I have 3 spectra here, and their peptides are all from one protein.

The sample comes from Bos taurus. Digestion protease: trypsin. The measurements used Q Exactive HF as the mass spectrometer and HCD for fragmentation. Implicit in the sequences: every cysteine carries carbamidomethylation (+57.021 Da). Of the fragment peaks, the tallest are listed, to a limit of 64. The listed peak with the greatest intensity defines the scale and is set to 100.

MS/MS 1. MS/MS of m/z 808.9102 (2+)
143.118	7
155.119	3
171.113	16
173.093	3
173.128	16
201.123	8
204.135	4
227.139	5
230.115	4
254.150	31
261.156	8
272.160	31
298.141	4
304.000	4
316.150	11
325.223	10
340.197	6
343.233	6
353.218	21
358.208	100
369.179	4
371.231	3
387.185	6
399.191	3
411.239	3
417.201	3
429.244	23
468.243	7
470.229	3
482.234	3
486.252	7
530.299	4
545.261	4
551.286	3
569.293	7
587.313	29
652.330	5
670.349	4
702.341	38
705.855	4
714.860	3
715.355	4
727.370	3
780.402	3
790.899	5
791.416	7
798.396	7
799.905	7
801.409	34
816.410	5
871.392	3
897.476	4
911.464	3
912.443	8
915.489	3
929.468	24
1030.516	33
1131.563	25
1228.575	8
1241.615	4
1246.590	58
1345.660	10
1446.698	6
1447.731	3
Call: VATVDTTQVDGTAPGGK (confident, 99%)
Peak identities:
204.135 → y2
261.156 → y3
358.208 → y4
429.244 → y5
530.299 → y6
702.341 → y8
801.409 → y9
929.468 → y10
1131.563 → y12
1246.590 → y13
1345.660 → y14
1446.698 → y15
171.113 → b2
272.160 → b3
371.231 → b4
486.252 → b5
816.410 → b8
340.197 → y4-H2O
911.464 → y10-H2O
912.443 → y10-NH3
1228.575 → y13-H2O
254.150 → b3-H2O
353.218 → b4-H2O
468.243 → b5-H2O
569.293 → b6-H2O
798.396 → b8-H2O
897.476 → b9-H2O
143.118 → a2
343.233 → a4
799.905 → parent-H2O++
173.093 → internal AT
173.128 → internal TV-CO
201.123 → internal TV
230.115 → internal TQ
298.141 → internal TVD-H2O
316.150 → internal TVD
387.185 → internal ATVD
417.201 → internal TVDT

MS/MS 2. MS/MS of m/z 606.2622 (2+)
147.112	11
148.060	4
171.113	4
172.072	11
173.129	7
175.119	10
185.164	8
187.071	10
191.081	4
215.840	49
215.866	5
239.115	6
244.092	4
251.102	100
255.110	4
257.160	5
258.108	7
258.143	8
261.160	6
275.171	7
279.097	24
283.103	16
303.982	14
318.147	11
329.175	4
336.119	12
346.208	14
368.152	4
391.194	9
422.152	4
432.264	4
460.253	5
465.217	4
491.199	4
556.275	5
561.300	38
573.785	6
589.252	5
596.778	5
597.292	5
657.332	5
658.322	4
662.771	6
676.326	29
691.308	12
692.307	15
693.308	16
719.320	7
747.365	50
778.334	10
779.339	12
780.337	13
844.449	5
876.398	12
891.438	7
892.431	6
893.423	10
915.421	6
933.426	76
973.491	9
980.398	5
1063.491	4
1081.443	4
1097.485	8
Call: DYGEADGLSER (confident, 99%)
Peak identities:
175.119 → y1
391.194 → y3
561.300 → y5
676.326 → y6
747.365 → y7
876.398 → y8
933.426 → y9
279.097 → b2
336.119 → b3
915.421 → y9-H2O
251.102 → a2
171.113 → internal GL
187.071 → internal GE
244.092 → internal ADG
258.108 → internal GEA
258.143 → internal GLS

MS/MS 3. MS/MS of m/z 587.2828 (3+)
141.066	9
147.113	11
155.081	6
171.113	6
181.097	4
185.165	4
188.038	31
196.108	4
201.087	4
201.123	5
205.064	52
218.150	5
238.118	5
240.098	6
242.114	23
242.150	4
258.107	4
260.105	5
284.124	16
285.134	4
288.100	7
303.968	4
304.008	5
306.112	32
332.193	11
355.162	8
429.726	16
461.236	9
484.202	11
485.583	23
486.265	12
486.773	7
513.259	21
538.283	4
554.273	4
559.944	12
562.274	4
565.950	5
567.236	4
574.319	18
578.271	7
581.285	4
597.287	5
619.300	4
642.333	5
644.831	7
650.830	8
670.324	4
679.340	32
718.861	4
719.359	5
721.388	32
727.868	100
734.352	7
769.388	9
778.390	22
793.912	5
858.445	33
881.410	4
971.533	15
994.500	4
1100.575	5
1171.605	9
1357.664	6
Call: GM[Oxidation]TPGEAEIHFLENAK (confident, 99%)
Peak identities:
147.113 → y1
218.150 → y2
332.193 → y3
461.236 → y4
574.319 → y5
721.388 → y6
858.445 → y7
429.726 → y7++
971.533 → y8
486.265 → y8++
1100.575 → y9
1171.605 → y10
650.830 → y11++
1357.664 → y12
679.340 → y12++
727.868 → y13++
485.583 → y13+++
778.390 → y14++
205.064 → b2
306.112 → b3
201.123 → y2-NH3
718.861 → y13-H2O++
719.359 → y13-NH3++
769.388 → y14-H2O++
141.066 → b2-CH4SO
242.114 → b3-CH4SO
288.100 → b3-H2O
565.950 → parent-CH4SO+++
155.081 → internal PG
201.087 → internal EA
240.098 → internal GEA-H2O
258.107 → internal GEA
284.124 → internal PGE
285.134 → internal HF
355.162 → internal PGEA
484.202 → internal PGEAE
597.287 → internal PGEAEI

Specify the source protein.
Erythrocyte membrane protein band 4.1 like 1 (EPB41L1, A0A3Q1MGI4).

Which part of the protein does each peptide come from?
DYGEADGLSER (67-77), GMTPGEAEIHFLENAK (263-278), VATVDTTQVDGTAPGGK (745-761).

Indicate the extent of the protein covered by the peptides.
Of the 904 residues in the protein, the peptides cover 44, or 5%.